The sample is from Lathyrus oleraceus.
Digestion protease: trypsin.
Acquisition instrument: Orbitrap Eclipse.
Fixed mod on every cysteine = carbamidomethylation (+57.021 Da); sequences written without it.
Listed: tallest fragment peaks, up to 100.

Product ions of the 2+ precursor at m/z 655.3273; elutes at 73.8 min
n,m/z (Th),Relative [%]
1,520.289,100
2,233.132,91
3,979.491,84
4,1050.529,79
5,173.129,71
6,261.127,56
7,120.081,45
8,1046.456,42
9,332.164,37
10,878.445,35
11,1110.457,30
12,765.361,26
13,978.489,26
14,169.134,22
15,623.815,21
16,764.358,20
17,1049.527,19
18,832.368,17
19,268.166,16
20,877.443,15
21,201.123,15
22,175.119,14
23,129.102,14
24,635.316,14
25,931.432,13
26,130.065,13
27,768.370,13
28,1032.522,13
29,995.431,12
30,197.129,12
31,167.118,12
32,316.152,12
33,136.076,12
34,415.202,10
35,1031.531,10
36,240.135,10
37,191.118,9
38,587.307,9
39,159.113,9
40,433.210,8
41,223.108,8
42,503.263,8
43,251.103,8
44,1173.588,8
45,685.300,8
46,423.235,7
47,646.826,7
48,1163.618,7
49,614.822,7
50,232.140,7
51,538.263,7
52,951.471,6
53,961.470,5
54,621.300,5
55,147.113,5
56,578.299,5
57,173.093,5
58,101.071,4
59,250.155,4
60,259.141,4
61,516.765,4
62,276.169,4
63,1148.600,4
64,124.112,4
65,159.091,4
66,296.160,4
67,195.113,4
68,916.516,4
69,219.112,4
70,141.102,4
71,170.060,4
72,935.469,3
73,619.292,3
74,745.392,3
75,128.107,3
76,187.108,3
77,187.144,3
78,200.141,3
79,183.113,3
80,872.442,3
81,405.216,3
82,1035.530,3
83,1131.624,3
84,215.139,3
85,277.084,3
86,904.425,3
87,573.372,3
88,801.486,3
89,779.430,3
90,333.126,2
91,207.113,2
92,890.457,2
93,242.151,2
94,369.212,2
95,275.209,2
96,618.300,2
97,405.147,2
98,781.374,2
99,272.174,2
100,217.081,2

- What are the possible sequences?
  M(ox)LATLEDPFTR (0.99)

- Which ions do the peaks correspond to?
  120.081 F immonium, 175.119 y1, 197.129 b2-CH4SO, 233.132 a2, 259.141 y2-NH3, 261.127 b2, 268.166 b3-CH4SO, 276.169 y2, 332.164 b3, 369.212 b4-CH4SO, 405.216 a4, 415.202 b4-H2O, 423.235 y3, 433.210 b4, 503.263 y4-NH3, 520.289 y4, 635.316 y5, 764.358 y6, 877.443 y7, 961.470 y8-NH3, 978.489 y8, 1049.527 y9
Further peaks fit a co-eluting peptide: TVDYFM(ox)DFTR (2+), giving 201.123 b2, 316.152 b3, 538.263 y4, 685.300 y5, 832.368 y6, 995.431 y7, 1110.457 y8